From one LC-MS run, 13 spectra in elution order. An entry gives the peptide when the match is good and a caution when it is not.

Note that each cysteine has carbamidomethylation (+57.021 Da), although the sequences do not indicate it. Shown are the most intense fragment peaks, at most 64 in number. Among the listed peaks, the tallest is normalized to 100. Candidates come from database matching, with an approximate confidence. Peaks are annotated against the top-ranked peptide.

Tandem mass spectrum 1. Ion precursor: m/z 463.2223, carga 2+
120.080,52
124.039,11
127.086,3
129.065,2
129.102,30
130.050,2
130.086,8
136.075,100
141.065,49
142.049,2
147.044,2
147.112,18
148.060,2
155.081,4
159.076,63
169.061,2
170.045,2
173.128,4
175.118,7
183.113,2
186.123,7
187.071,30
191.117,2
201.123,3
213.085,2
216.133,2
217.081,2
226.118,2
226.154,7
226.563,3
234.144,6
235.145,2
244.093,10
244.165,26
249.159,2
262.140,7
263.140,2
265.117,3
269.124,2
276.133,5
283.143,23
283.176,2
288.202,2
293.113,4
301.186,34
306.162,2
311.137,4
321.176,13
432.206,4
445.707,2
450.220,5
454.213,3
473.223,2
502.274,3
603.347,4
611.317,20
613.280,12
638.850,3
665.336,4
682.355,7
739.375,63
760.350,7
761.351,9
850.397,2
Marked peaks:
y1 +K: 147.112
y2 +P: 244.165
y3 +G: 301.186
y5 +FY: 611.317
y5(2+): 306.162
y6 +A: 682.355
y7 +G: 739.375
b2 +GE: 187.071
b3 +G: 244.093
y1-18: 129.102
y1-17: 130.086
y2-18: 226.154
y3-18: 283.176
b2-18: 169.061
a2: 159.076
precursor-18(2+): 454.213
internal-GP-28: 127.086
internal-GA: 129.065
internal-GP: 155.081
internal-GAF: 276.133
internal-FY-28: 283.143
internal-FY: 311.137
F immonium: 120.080
Y immonium: 136.075
Suggested sequence: GEGAFYGPK (prob. 0.99)
Chemical formula: C43H60N10O13 | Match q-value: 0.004 | Measured neutral mass: 924.430 Da

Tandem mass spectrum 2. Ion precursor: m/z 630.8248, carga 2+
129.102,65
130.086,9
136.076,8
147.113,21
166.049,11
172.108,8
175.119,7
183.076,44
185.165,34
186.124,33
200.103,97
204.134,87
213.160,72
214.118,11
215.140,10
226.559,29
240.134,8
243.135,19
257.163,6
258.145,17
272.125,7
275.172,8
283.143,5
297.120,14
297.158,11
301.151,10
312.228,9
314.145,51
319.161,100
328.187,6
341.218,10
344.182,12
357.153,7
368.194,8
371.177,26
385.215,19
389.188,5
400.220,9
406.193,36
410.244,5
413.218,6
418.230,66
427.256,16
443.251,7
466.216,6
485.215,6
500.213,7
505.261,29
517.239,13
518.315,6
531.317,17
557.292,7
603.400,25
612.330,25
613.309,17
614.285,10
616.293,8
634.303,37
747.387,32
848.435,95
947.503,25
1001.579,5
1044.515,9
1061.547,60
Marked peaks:
y1 +K: 147.113
y2 +G: 204.134
y3 +D: 319.161
y4 +S: 406.193
y5 +V: 505.261
y6 +E: 634.303
y7 +I: 747.387
y8 +T: 848.435
y9 +V: 947.503
y10 +N: 1061.547
b2 +AQ: 200.103
b3 +N: 314.145
b4 +V: 413.218
y1-18: 129.102
y1-17: 130.086
y2-18: 186.124
y3-18: 301.151
y6-18: 616.293
y10-17: 1044.515
b2-17: 183.076
b3-17: 297.120
a2: 172.108
internal-NV: 214.118
internal-TI: 215.140
internal-IE: 243.135
internal-TIE: 344.182
internal-VTIE: 443.251
Suggested sequence: AQNVTIEVSDGK (prob. 0.99)
Chemical formula: C52H89N15O21 | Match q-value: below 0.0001 | Measured neutral mass: 1259.635 Da

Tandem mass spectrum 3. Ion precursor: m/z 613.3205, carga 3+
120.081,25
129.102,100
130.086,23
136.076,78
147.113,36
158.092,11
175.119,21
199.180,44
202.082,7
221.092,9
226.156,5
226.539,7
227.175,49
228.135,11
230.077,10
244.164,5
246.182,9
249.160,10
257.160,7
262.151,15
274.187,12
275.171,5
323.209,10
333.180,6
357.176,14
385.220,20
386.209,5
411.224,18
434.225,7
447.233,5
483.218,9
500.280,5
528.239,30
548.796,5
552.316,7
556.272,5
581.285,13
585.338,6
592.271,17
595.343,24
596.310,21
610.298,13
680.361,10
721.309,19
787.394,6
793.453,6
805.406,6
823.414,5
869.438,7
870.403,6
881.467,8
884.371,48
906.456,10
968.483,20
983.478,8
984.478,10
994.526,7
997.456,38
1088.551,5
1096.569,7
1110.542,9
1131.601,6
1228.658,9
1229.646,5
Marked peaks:
y1 +K: 147.113
y2 +V: 246.182
y6: 805.406
y7 +T: 906.456
y9 +PK: 1131.601
y10 +P: 1228.658
b2 +YG: 221.092
b5 +FKN: 610.298
y1-18: 129.102
y1-17: 130.086
y6-18: 787.394
internal-PPK: 323.209
internal-GFKN: 447.233
F immonium: 120.081
Y immonium: 136.076
Suggested sequence: YGFKNPPKTW(+15.99)DELVK (prob. 0.70)
Measured neutral mass: 1836.940 Da

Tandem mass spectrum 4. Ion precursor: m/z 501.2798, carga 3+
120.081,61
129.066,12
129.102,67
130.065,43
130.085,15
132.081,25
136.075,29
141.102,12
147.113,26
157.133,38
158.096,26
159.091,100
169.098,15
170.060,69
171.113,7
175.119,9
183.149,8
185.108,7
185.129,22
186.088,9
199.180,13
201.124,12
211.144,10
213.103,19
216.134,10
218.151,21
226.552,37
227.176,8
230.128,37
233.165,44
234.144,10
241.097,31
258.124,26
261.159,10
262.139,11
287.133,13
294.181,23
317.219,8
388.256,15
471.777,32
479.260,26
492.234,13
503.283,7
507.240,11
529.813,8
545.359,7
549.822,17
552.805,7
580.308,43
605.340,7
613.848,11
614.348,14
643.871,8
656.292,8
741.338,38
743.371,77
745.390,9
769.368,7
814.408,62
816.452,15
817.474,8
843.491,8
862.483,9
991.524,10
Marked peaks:
y1 +K: 147.113
y2 +A: 218.151
y3 +V: 317.219
y4 +A: 388.256
y8: 843.491
y10(2+) +SK: 529.813
y12(2+) +DL: 643.871
y1-18: 129.102
y1-17: 130.085
y2-17: 201.124
Suggested sequence: TNDLSKDNILAVAK (prob. 0.90)
Chemical formula: C64H112N18O23 | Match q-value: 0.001 | Measured neutral mass: 1500.818 Da

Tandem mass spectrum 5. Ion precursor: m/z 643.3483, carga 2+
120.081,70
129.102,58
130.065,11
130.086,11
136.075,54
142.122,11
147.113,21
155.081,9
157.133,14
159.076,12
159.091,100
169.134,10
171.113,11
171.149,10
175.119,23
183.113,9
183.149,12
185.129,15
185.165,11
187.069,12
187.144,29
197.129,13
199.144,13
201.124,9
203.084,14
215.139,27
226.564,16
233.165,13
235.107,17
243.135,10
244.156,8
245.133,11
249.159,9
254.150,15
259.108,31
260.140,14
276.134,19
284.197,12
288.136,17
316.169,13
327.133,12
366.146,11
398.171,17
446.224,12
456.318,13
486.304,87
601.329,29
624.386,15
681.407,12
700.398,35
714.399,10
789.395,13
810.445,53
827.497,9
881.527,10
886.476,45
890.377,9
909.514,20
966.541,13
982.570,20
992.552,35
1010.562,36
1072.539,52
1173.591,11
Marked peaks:
y2 +WA: 276.134
b6: 624.386
b7 +G: 681.407
b8 +E: 810.445
b9 +V: 909.514
b10 +T: 1010.562
b10-18: 992.552
a10: 982.570
internal-PVG: 254.150
W immonium: 159.091
Suggested sequence: RLSAPVGEVTWA (prob. 0.85)
Chemical formula: C58H92N16O17 | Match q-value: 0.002 | Measured neutral mass: 1284.682 Da

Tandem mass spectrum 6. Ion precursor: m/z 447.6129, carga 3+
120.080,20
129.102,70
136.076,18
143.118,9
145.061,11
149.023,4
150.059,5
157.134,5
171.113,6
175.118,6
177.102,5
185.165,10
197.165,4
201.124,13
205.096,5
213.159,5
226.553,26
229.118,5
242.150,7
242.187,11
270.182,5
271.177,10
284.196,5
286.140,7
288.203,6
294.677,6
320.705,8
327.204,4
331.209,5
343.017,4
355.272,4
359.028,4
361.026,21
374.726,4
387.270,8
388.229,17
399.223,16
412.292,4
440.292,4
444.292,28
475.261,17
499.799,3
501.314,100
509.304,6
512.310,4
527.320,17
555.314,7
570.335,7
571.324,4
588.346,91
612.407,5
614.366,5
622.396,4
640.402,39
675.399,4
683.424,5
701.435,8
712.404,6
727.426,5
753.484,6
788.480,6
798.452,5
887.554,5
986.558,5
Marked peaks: nothing assigned
Suggested sequence: unassigned
Measured neutral mass: 1339.817 Da

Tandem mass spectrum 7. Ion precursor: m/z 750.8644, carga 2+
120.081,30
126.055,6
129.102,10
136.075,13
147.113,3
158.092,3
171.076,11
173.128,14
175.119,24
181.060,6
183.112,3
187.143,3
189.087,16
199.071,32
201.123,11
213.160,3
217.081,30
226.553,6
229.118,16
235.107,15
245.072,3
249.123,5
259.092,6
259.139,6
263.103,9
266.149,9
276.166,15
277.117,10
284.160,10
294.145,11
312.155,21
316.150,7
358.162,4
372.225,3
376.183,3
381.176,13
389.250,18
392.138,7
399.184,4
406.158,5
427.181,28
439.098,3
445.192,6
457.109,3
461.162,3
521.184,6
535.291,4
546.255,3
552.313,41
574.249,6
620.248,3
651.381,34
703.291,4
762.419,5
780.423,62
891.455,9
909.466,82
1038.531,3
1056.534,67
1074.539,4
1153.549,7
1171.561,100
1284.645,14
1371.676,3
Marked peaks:
y1 +R: 175.119
y2 +T: 276.166
y3 +L: 389.250
y4 +Y: 552.313
y5 +V: 651.381
y6 +E: 780.423
y7 +E: 909.466
y8 +F: 1056.534
y9 +D: 1171.561
y10 +I: 1284.645
y11 +S: 1371.676
b2 +ES: 217.081
b4 +ID: 445.192
y1-17: 158.092
y2-17: 259.139
y3-17: 372.225
y4-17: 535.291
y6-18: 762.419
y7-18: 891.455
y8-18: 1038.531
y9-18: 1153.549
b2-18: 199.071
b3-18: 312.155
b4-18: 427.181
b5-18: 574.249
b6-18: 703.291
a2: 189.087
internal-SI-28: 173.128
internal-SI-18: 183.112
internal-SI: 201.123
internal-ID: 229.118
internal-DF-28: 235.107
internal-FE-28: 249.123
internal-EE: 259.092
internal-DF: 263.103
internal-FE: 277.117
internal-SID: 316.150
internal-EEV: 358.162
internal-IDF: 376.183
internal-FEE: 406.158
internal-DFEE: 521.184
F immonium: 120.081
Y immonium: 136.075
Suggested sequence: ESIDFEEVYLTR (prob. 0.99)
Chemical formula: C67H101N15O24 | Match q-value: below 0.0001 | Measured neutral mass: 1499.714 Da

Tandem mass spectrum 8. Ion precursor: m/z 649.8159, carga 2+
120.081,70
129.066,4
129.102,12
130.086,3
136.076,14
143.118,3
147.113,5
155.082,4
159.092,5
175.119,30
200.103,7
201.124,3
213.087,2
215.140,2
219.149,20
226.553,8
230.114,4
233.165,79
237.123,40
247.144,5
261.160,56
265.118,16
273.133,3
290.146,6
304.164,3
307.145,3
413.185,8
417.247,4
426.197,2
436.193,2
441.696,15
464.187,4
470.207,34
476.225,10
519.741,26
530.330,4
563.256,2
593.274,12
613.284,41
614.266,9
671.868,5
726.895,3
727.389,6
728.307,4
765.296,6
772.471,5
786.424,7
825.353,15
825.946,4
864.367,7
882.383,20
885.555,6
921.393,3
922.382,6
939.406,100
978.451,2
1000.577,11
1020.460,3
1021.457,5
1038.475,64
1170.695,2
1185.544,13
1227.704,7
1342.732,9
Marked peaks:
y1 +R: 175.119
y2 +D: 290.146
y3 +W: 476.225
y4 +H: 613.284
y5 +D: 728.307
y6(2+) +P: 413.185
y7 +G: 882.383
y7(2+): 441.696
y8 +G: 939.406
y8(2+): 470.207
y9 +V: 1038.475
y9(2+): 519.741
y10 +F: 1185.544
y10(2+): 593.274
b2 +IF: 261.160
b4 +VG: 417.247
y7-18: 864.367
y8-18: 921.393
y8-17: 922.382
y9-18: 1020.460
y9-17: 1021.457
a2: 233.165
internal-GP: 155.082
internal-PD: 213.087
internal-FV-28: 219.149
internal-FV: 247.144
internal-FVG: 304.164
F immonium: 120.081
W immonium: 159.092
Suggested sequence: IFVGGPDHWDR (prob. 0.99)
Chemical formula: C60H83N17O16 | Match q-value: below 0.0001 | Measured neutral mass: 1297.617 Da

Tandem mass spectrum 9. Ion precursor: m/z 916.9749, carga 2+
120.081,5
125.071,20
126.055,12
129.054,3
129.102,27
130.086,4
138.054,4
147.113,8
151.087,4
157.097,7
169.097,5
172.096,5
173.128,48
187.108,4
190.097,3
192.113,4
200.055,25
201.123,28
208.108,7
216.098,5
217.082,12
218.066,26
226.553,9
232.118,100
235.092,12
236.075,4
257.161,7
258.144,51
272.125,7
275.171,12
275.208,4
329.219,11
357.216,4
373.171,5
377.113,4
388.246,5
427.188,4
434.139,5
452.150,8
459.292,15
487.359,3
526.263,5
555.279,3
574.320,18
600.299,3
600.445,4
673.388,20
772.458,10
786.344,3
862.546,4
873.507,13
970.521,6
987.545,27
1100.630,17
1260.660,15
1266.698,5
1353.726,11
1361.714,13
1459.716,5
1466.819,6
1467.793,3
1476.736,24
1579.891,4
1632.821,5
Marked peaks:
y1 +K: 147.113
y2 +Q: 275.171
y4 +AI: 459.292
y5 +D: 574.320
y6 +V: 673.388
y7 +V: 772.458
y8 +T: 873.507
y9 +N: 987.545
y10 +L: 1100.630
y11 +C: 1260.660
y12 +T: 1361.714
y13 +D: 1476.736
y15 +GV: 1632.821
b2 +SI: 201.123
b3 +G: 258.144
b4 +V: 357.216
y1-18: 129.102
y1-17: 130.086
y2-18: 257.161
y9-17: 970.521
y13-17: 1459.716
b6-18: 555.279
a2: 173.128
a4: 329.219
internal-GV: 157.097
internal-NT: 216.098
internal-DT: 217.082
internal-GVD: 272.125
internal-GVDT: 373.171
internal-DTC: 377.113
Suggested sequence: SIGVDTCLNTVVDAIQK (prob. 0.99)
Chemical formula: C77H133N21O28S | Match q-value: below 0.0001 | Measured neutral mass: 1831.935 Da

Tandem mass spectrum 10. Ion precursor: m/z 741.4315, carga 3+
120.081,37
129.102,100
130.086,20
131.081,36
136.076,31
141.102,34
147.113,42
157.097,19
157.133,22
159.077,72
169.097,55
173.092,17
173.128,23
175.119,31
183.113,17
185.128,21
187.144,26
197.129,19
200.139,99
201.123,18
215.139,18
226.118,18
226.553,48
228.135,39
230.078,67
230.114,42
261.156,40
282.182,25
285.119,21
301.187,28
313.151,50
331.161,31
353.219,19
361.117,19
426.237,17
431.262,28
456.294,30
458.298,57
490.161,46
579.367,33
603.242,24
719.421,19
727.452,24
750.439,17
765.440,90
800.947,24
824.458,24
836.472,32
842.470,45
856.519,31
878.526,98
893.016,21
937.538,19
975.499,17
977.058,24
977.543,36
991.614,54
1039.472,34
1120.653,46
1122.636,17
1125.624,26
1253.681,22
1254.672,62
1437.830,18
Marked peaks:
y1 +K: 147.113
y8: 856.519
y14: 1437.830
y14(2+): 719.421
y15(2+) +Y: 800.947
y16(2+) +A: 836.472
y17(2+) +I: 893.016
y19(2+) +PA: 977.058
b2 +GV: 157.097
b9: 842.470
y1-17: 130.086
b9-18: 824.458
a2: 129.102
internal-IPA: 282.182
internal-PAIA: 353.219
Y immonium: 136.076
Suggested sequence: GVIPAIAYGPGLEKPVSLALEK (prob. 0.90)
Chemical formula: C104H172N24O29 | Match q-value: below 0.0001 | Measured neutral mass: 2221.273 Da

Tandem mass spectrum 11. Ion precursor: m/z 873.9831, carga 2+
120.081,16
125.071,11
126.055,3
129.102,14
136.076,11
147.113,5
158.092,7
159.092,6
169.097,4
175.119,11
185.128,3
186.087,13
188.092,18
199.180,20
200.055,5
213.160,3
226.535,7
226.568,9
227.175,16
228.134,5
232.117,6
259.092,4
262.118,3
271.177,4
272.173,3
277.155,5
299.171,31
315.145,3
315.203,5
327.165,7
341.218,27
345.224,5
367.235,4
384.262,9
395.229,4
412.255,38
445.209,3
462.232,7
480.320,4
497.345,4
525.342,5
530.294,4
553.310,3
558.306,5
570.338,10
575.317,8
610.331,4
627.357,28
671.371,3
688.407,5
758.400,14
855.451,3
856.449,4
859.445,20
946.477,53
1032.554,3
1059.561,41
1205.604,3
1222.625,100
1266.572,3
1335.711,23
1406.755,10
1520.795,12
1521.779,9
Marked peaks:
y1 +R: 175.119
y3 +GL: 345.224
y5 +PQ: 570.338
y6 +G: 627.357
y7 +M: 758.400
y8 +T: 859.445
y9 +S: 946.477
y10 +L: 1059.561
y11 +Y: 1222.625
y12 +I: 1335.711
y13 +A: 1406.755
y14 +N: 1520.795
b2 +LI: 227.175
b3 +N: 341.218
b4 +A: 412.255
b5 +I: 525.342
b6 +Y: 688.407
y1-17: 158.092
y2-17: 271.177
y5-17: 553.310
y6-17: 610.331
y11-17: 1205.604
b4-17: 395.229
b6-17: 671.371
a2: 199.180
a4: 384.262
a5: 497.345
internal-AI: 185.128
internal-NA: 186.087
internal-IN: 228.134
internal-IY: 277.155
internal-INA: 299.171
internal-NAIY: 462.232
Y immonium: 136.076
Suggested sequence: LINAIYLSTMGPQGLR (prob. 0.99)
Chemical formula: C78H131N21O22S | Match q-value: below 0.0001 | Measured neutral mass: 1745.952 Da

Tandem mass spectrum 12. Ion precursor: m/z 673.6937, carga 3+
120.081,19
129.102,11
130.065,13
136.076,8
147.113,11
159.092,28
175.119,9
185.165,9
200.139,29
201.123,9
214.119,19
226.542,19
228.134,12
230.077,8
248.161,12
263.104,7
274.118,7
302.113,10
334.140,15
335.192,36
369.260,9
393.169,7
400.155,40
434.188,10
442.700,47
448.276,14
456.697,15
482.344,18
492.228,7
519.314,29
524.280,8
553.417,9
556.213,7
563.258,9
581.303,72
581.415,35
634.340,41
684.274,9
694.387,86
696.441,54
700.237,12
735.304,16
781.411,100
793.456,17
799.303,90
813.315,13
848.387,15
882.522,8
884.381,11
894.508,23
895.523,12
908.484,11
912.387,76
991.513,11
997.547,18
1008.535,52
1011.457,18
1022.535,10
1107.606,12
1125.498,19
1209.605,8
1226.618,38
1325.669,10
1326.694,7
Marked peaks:
y1 +R: 175.119
y4 +TTF: 524.280
y5 +G: 581.303
y6 +I: 694.387
y7 +V: 793.456
y8 +D: 908.484
y9 +N: 1022.535
b3 +RIV: 369.260
b4 +L: 482.344
b5 +V: 581.415
b6 +D: 696.441
b7 +W: 882.522
b8 +D: 997.547
b10 +ND: 1226.618
b10-17: 1209.605
a5: 553.417
F immonium: 120.081
W immonium: 159.092
Suggested sequence: RIVLVDWDNDVIGTTFR (prob. 0.99)
Chemical formula: C91H143N25O27 | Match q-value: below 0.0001 | Measured neutral mass: 2018.059 Da

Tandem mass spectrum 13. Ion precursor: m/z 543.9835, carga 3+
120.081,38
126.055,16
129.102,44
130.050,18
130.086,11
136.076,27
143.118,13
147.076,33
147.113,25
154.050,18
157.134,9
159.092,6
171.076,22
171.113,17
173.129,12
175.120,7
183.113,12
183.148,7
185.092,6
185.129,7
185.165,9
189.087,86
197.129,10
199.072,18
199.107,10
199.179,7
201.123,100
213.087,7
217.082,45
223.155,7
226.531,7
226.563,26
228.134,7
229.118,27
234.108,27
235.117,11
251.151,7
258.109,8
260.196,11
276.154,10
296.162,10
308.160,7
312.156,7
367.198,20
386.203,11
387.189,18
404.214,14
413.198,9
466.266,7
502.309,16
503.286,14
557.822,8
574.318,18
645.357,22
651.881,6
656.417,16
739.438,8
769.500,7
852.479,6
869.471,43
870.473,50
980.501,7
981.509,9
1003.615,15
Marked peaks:
y1 +K: 147.113
y2 +I: 260.196
y5 +PWI: 656.417
y6 +L: 769.500
y8 +PH: 1003.615
y8(2+): 502.309
y11(2+) +TPT: 651.881
b2 +DL: 229.118
y1-18: 129.102
y1-17: 130.086
a2: 201.123
internal-PTP: 296.162
W immonium: 159.092
Suggested sequence: DLVTPTPHLPWIIK (prob. 0.95)
Chemical formula: C79H124N18O19 | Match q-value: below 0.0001 | Measured neutral mass: 1628.929 Da

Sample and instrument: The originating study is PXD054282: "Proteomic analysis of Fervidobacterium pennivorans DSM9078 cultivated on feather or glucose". Origin (species): Fervidobacterium pennivorans DSM 9078. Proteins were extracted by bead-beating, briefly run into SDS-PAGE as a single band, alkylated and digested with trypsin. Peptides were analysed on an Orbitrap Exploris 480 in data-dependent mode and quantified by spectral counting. Recorded for this sample: strain: DSM 9078; genome: CP003260. Proteolytic enzyme: trypsin. Mass spectrometer: Orbitrap Exploris 480.